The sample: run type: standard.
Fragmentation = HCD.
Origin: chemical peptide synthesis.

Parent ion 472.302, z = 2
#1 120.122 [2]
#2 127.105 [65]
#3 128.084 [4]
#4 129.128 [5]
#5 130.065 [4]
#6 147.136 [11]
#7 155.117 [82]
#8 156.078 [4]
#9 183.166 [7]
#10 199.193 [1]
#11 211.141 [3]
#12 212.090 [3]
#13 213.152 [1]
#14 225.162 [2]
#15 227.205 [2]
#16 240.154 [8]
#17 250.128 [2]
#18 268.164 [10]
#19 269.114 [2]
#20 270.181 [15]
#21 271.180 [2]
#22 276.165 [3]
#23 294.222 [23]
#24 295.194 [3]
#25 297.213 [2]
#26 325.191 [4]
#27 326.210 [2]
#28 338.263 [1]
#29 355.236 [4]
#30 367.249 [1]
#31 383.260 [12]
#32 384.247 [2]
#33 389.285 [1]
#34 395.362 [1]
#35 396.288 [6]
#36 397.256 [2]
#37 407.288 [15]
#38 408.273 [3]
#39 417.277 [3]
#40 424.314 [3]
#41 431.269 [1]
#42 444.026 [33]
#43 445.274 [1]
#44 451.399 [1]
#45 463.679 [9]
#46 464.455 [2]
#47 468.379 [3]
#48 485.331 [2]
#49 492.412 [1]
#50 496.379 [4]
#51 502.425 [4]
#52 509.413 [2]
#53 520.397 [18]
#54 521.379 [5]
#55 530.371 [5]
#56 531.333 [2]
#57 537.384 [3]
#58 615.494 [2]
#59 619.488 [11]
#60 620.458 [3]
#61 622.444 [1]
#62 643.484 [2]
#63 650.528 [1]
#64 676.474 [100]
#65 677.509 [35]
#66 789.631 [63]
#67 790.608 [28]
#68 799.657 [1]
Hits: {"GPLGVLLFK": "80%"}
Matched peaks: 268.164 = b3+; 325.191 = b4+